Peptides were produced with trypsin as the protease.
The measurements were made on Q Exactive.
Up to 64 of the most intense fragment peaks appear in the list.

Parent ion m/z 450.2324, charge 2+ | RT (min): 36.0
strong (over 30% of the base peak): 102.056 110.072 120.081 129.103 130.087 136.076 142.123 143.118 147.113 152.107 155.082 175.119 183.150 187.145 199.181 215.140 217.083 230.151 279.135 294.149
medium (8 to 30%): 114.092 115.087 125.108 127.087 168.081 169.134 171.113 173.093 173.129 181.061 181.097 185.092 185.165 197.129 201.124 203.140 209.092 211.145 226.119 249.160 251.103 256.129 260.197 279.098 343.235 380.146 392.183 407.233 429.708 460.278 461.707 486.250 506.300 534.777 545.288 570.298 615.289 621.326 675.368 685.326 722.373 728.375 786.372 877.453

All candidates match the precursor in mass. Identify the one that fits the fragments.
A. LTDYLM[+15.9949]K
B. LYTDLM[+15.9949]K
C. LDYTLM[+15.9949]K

It is A, LTDYLM[+15.9949]K. Match counts for b and y ions: 7 for A, 4 for B and 5 for C.

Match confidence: very strong, 99%
Explained peaks:
- 129.10: y1-H2O
- 130.09: y1-NH3
- 136.08: Y immonium
- 147.11: y1
- 187.15: a2
- 197.13: b2-H2O
- 215.14: b2
- 230.15: y2-CH4SO
- 294.15: y2
- 343.24: y3-CH4SO
- 380.15: int TDY
- 392.18: int DYL
- 407.23: y3
- 506.30: y4-CH4SO
- 570.30: y4
- 621.33: y5-CH4SO
- 685.33: y5
- 722.37: y6-CH4SO
- 786.37: y6